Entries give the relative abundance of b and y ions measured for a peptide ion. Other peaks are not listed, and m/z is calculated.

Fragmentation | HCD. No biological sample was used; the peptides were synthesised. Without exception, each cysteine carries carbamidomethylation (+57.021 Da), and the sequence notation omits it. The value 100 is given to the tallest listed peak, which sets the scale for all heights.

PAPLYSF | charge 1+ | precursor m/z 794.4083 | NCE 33
moz:166.086, intensity:18.0, annotation:y(1)
moz:169.097, intensity:67.0, annotation:b(2)
moz:253.118, intensity:28.0, annotation:y(2)
moz:266.150, intensity:54.0, annotation:b(3)
moz:379.234, intensity:52.0, annotation:b(4)
moz:416.182, intensity:28.0, annotation:y(3)
moz:542.297, intensity:30.0, annotation:b(5)
moz:626.318, intensity:100.0, annotation:y(5)
moz:629.329, intensity:14.0, annotation:b(6)
moz:697.356, intensity:11.0, annotation:y(6)

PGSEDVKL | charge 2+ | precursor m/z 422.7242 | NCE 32
moz:132.102, intensity:21.0, annotation:y(1)
moz:155.081, intensity:23.0, annotation:b(2)
moz:242.114, intensity:15.0, annotation:b(3)
moz:260.197, intensity:50.0, annotation:y(2)
moz:359.265, intensity:19.0, annotation:y(3)
moz:371.156, intensity:36.0, annotation:b(4)
moz:474.292, intensity:5.0, annotation:y(4)
moz:486.183, intensity:100.0, annotation:b(5)
moz:585.251, intensity:7.0, annotation:b(6)
moz:603.335, intensity:2.0, annotation:y(5)
moz:690.367, intensity:6.0, annotation:y(6)
moz:747.388, intensity:29.0, annotation:y(7)

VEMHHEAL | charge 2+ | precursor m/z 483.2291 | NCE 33
moz:132.102, intensity:59.0, annotation:y(1)
moz:203.139, intensity:36.0, annotation:y(2)
moz:229.118, intensity:96.0, annotation:b(2)
moz:317.642, intensity:9.0, annotation:b(5)^2+
moz:369.174, intensity:15.0, annotation:y(6)^2+
moz:382.163, intensity:48.0, annotation:b(6)^2+
moz:417.682, intensity:30.0, annotation:b(7)^2+
moz:433.695, intensity:13.0, annotation:y(7)^2+
moz:469.241, intensity:100.0, annotation:y(4)
moz:497.218, intensity:21.0, annotation:b(4)
moz:606.299, intensity:54.0, annotation:y(5)
moz:634.277, intensity:41.0, annotation:b(5)
moz:737.340, intensity:45.0, annotation:y(6)
moz:763.319, intensity:30.0, annotation:b(6)
moz:834.356, intensity:20.0, annotation:b(7)
moz:866.383, intensity:57.0, annotation:y(7)

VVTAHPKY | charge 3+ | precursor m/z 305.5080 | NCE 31
moz:182.081, intensity:20.0, annotation:y(1)
moz:199.144, intensity:5.0, annotation:b(2)
moz:204.118, intensity:2.0, annotation:y(3)^2+
moz:272.648, intensity:20.0, annotation:y(4)^2+
moz:308.166, intensity:9.0, annotation:y(5)^2+
moz:310.176, intensity:13.0, annotation:y(2)
moz:358.690, intensity:12.0, annotation:y(6)^2+
moz:407.229, intensity:100.0, annotation:y(3)
moz:408.224, intensity:24.0, annotation:y(7)^2+
moz:544.288, intensity:11.0, annotation:y(4)
moz:615.325, intensity:12.0, annotation:y(5)
moz:716.373, intensity:26.0, annotation:y(6)

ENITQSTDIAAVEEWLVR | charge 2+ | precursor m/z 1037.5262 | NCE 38
moz:175.119, intensity:38.0, annotation:y(1)
moz:244.093, intensity:100.0, annotation:b(2)
moz:274.187, intensity:11.0, annotation:y(2)
moz:357.177, intensity:21.0, annotation:b(3)
moz:387.271, intensity:16.0, annotation:y(3)
moz:458.225, intensity:10.0, annotation:b(4)
moz:573.351, intensity:37.0, annotation:y(4)
moz:586.283, intensity:2.0, annotation:b(5)
moz:673.315, intensity:2.0, annotation:b(6)
moz:702.393, intensity:26.0, annotation:y(5)
moz:831.436, intensity:27.0, annotation:y(6)
moz:930.504, intensity:22.0, annotation:y(7)
moz:1001.541, intensity:37.0, annotation:y(8)
moz:1072.579, intensity:55.0, annotation:y(9)
moz:1185.663, intensity:33.0, annotation:y(10)
moz:1300.690, intensity:19.0, annotation:y(11)
moz:1401.737, intensity:17.0, annotation:y(12)
moz:1488.769, intensity:29.0, annotation:y(13)
moz:1616.828, intensity:5.0, annotation:y(14)
moz:1717.875, intensity:6.0, annotation:y(15)

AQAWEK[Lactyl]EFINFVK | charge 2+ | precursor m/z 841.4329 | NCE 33
moz:147.113, intensity:37.5, annotation:y(1)
moz:200.103, intensity:100.0, annotation:b(2)
moz:246.181, intensity:10.6, annotation:y(2)
moz:271.140, intensity:81.2, annotation:b(3)
moz:393.250, intensity:12.5, annotation:y(3)
moz:457.219, intensity:5.2, annotation:b(4)
moz:507.293, intensity:36.8, annotation:y(4)
moz:620.377, intensity:15.6, annotation:y(5)
moz:767.445, intensity:28.3, annotation:y(6)
moz:896.488, intensity:23.7, annotation:y(7)
moz:1096.604, intensity:35.0, annotation:y(8)
moz:1225.646, intensity:35.2, annotation:y(9)
moz:1411.726, intensity:13.5, annotation:y(10)
moz:1482.763, intensity:22.8, annotation:y(11)

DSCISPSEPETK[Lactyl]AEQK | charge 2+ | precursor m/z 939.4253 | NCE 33
moz:147.113, intensity:16.3, annotation:y(1)
moz:275.171, intensity:9.6, annotation:y(2)
moz:475.251, intensity:19.3, annotation:y(4)
moz:675.367, intensity:12.5, annotation:y(5)
moz:776.415, intensity:18.0, annotation:y(6)
moz:1002.510, intensity:91.7, annotation:y(8)
moz:1131.553, intensity:10.7, annotation:y(9)
moz:1218.585, intensity:19.4, annotation:y(10)
moz:1315.638, intensity:100.0, annotation:y(11)
moz:1402.670, intensity:60.4, annotation:y(12)
moz:1515.754, intensity:8.0, annotation:y(13)

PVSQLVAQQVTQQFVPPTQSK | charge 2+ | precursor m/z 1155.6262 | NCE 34
moz:147.113, intensity:2.3, annotation:y(1)
moz:197.128, intensity:3.3, annotation:b(2)
moz:234.145, intensity:1.3, annotation:y(2)
moz:284.160, intensity:4.0, annotation:b(3)
moz:362.203, intensity:2.0, annotation:y(3)
moz:412.219, intensity:9.3, annotation:b(4)
moz:463.251, intensity:2.2, annotation:y(4)
moz:525.303, intensity:12.9, annotation:b(5)
moz:560.304, intensity:9.2, annotation:y(5)
moz:624.372, intensity:6.7, annotation:b(6)
moz:657.357, intensity:100.0, annotation:y(6)
moz:695.409, intensity:3.2, annotation:b(7)
moz:756.425, intensity:3.7, annotation:y(7)
moz:823.467, intensity:2.9, annotation:b(8)
moz:951.526, intensity:3.3, annotation:b(9)
moz:1050.594, intensity:3.0, annotation:b(10)
moz:1159.611, intensity:1.5, annotation:y(10)
moz:1260.658, intensity:2.7, annotation:y(11)
moz:1487.785, intensity:1.4, annotation:y(13)
moz:1686.881, intensity:1.5, annotation:y(15)

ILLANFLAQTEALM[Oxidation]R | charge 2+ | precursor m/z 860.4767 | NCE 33
moz:175.119, intensity:14.2, annotation:y(1)
moz:227.175, intensity:100.0, annotation:b(2)
moz:322.154, intensity:7.7, annotation:y(2)
moz:340.259, intensity:30.3, annotation:b(3)
moz:411.297, intensity:7.8, annotation:b(4)
moz:435.238, intensity:6.3, annotation:y(3)
moz:506.276, intensity:14.8, annotation:y(4)
moz:525.340, intensity:5.0, annotation:b(5)
moz:635.318, intensity:10.9, annotation:y(5)
moz:672.408, intensity:5.6, annotation:b(6)
moz:736.366, intensity:23.3, annotation:y(6)
moz:785.492, intensity:1.6, annotation:b(7)
moz:856.529, intensity:0.9, annotation:b(8)
moz:864.424, intensity:29.9, annotation:y(7)
moz:935.461, intensity:74.0, annotation:y(8)
moz:1048.546, intensity:50.4, annotation:y(9)
moz:1195.614, intensity:20.3, annotation:y(10)
moz:1309.657, intensity:25.7, annotation:y(11)
moz:1380.694, intensity:20.4, annotation:y(12)
moz:1493.778, intensity:9.1, annotation:y(13)

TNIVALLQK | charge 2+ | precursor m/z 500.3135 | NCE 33
moz:147.113, intensity:13.0, annotation:y(1)
moz:216.098, intensity:100.0, annotation:b(2)
moz:275.171, intensity:23.5, annotation:y(2)
moz:329.182, intensity:17.2, annotation:b(3)
moz:388.255, intensity:21.0, annotation:y(3)
moz:501.340, intensity:16.1, annotation:y(4)
moz:572.377, intensity:52.1, annotation:y(5)
moz:671.445, intensity:49.7, annotation:y(6)
moz:784.529, intensity:22.4, annotation:y(7)

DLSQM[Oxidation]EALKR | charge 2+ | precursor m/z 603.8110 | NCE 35
moz:175.119, intensity:63.6, annotation:y(1)
moz:229.118, intensity:88.6, annotation:b(2)
moz:303.214, intensity:29.5, annotation:y(2)
moz:316.150, intensity:17.0, annotation:b(3)
moz:382.210, intensity:12.5, annotation:y(6)^2+
moz:416.298, intensity:31.8, annotation:y(3)
moz:444.209, intensity:4.5, annotation:b(4)
moz:446.239, intensity:18.2, annotation:y(7)^2+
moz:487.335, intensity:59.1, annotation:y(4)
moz:489.755, intensity:100.0, annotation:y(8)^2+
moz:546.298, intensity:21.6, annotation:y(9)^2+
moz:591.244, intensity:3.4, annotation:b(5)
moz:616.378, intensity:80.7, annotation:y(5)
moz:763.413, intensity:77.3, annotation:y(6)
moz:791.324, intensity:2.3, annotation:b(7)
moz:891.472, intensity:28.4, annotation:y(7)
moz:978.504, intensity:67.0, annotation:y(8)